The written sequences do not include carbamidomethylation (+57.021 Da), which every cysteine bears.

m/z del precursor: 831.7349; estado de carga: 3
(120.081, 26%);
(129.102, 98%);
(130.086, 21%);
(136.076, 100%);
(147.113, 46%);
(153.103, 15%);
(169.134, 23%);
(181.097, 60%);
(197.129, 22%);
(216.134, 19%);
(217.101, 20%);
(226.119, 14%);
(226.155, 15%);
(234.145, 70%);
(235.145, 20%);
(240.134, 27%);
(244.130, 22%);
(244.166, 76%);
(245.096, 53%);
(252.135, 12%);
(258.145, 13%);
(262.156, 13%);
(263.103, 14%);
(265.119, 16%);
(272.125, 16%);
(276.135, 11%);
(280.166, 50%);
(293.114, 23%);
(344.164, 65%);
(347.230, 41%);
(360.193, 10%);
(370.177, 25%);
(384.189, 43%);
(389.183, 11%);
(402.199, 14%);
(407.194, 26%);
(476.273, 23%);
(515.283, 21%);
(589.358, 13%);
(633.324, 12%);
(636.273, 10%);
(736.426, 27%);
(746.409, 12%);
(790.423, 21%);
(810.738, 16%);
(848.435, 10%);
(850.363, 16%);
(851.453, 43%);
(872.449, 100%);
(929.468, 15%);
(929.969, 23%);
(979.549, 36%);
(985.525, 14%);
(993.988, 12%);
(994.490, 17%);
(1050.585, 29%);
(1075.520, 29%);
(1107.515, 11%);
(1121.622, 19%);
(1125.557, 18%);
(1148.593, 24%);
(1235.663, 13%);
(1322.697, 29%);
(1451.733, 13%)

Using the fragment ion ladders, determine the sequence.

Precursor: m/z 831.7349; charge: 3+; neutral mass: 2492.183 Da.

Stepping through the y ions from the C-terminus, beginning from water plus a proton (19.018):
y1 147.113: +128.095 = K
y2 234.145: +87.032 = S
y3 347.230: +113.085 = L/I
y4 476.273: +129.043 = E
y5 589.358: +113.085 = L/I
y6 736.426: +147.068 = F
y7 851.453: +115.027 = D
y8 979.549: +128.096 = K
y9 1050.585: +71.036 = A
y10 1121.622: +71.037 = A
y11 1235.663: +114.041 = N
y12 1322.697: +87.034 = S
y13 1451.733: +129.036 = E
MH+ exceeds the last y ion by 1041.46, corresponding to a gap (residues unknown)

b ions, from the N-terminus, starting at a proton (1.007):
b2 245.096: +244.089 = a gap consistent with D + E, or M(+15.99) + P
b3 344.164: +99.068 = V
b5 636.273: +292.109 = a gap consistent with E + Y

Between the cleavages of b 636.273 and y 1451.733, by the precursor mass: 406.19 = a gap (residues unknown)

That gives [244.089 Da]V[292.109 Da][406.19 Da]ESNAAKDFLELSK; these steps do not settle the rest. I and L are not distinguished.

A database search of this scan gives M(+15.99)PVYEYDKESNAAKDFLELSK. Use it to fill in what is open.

244.089: M(+15.99)P, 244.088 by calculation
292.109: YE, 292.106 by calculation
406.19: YDK, 406.185 by calculation
Whole peptide: calculated 2492.178 Da, measured 2492.183.

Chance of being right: 99%
Interpreted peaks: [(147.113, "y1"), (234.145, "y2"), (347.230, "y3"), (476.273, "y4"), (589.358, "y5"), (736.426, "y6"), (851.453, "y7"), (979.549, "y8"), (1050.585, "y9"), (1121.622, "y10"), (1235.663, "y11"), (1322.697, "y12"), (1451.733, "y13"), (790.423, "y14++"), (929.468, "y16++"), (993.988, "y17++"), (1075.520, "y18++"), (245.096, "b2"), (344.164, "b3"), (636.273, "b5"), (129.102, "y1-H2O"), (130.086, "y1-NH3"), (216.134, "y2-H2O"), (181.097, "b2-CH4SO"), (280.166, "b3-CH4SO"), (850.363, "b7-CH4SO"), (1107.515, "b9-CH4SO"), (217.101, "a2"), (169.134, "int(PV-CO)"), (197.129, "int(PV)"), (240.134, "int(KE-H2O)"), (244.130, "int(DK)"), (258.145, "int(KE)"), (263.103, "int(DF)"), (265.119, "int(YE-CO)"), (293.114, "int(YE)"), (360.193, "int(PVY)"), (407.194, "int(YDK)"), (120.081, "imm. F"), (136.076, "imm. Y"), (235.145, "y2 isotope"), (929.969, "y16++ isotope"), (994.490, "y17++ isotope")]